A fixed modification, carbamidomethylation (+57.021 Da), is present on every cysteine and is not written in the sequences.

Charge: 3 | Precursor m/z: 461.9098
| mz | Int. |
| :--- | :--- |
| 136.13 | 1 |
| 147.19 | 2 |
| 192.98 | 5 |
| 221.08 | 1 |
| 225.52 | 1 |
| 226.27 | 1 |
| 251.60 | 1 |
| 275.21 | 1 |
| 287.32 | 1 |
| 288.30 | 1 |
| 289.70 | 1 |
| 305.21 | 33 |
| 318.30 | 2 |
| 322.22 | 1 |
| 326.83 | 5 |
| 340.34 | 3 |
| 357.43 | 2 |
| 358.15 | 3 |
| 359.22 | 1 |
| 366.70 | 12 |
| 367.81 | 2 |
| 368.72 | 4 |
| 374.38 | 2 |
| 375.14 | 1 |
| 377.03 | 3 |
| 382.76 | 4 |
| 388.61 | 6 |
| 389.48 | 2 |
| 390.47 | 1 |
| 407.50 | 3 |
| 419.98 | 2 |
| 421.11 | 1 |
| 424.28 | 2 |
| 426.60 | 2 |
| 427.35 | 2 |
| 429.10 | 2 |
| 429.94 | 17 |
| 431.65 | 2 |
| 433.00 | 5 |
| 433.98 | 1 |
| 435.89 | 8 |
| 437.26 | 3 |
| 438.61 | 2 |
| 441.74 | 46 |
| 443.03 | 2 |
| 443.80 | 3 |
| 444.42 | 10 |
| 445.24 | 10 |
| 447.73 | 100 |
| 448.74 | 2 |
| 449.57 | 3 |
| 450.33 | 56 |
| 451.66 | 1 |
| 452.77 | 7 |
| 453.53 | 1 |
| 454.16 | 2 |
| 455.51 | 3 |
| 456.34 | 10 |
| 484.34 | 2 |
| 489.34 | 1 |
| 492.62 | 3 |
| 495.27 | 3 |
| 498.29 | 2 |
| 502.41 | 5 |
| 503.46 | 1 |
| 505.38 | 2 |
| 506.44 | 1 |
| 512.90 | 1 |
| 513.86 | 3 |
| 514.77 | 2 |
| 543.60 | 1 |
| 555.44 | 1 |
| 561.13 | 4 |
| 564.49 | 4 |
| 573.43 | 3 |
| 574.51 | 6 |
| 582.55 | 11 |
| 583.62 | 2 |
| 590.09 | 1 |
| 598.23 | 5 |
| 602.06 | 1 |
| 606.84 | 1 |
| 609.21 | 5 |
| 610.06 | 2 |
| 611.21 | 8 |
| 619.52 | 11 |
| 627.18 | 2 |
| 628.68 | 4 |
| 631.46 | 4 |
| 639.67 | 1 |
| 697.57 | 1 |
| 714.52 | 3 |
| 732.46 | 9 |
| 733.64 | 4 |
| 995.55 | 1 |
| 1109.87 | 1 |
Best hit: GYM[+15.9949]ERIKPM[+15.9949]VK
Est. probability: 80%
Interpreted peaks: y1 = 147.19, y6(2+) = 366.70, y7-17(2+) = 435.89, y7(2+) = 444.42, b7(2+) = 447.73, precursor-18(3+) = 456.34, y9(2+) = 582.55, b10(2+) = 619.52

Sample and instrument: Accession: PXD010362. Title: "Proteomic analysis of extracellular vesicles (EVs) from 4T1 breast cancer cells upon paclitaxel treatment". The sample comes from Mus musculus. Experimental condition: strain: 4T1; material: extracellular vesicles; treatment: vehicle (cremophor); time: 72 h; medium: EV-depleted medium with 5% FBS. Mass spectrometer used: LTQ Orbitrap Elite. Fragments were measured at unit resolution, so match them within 0.5 m/z.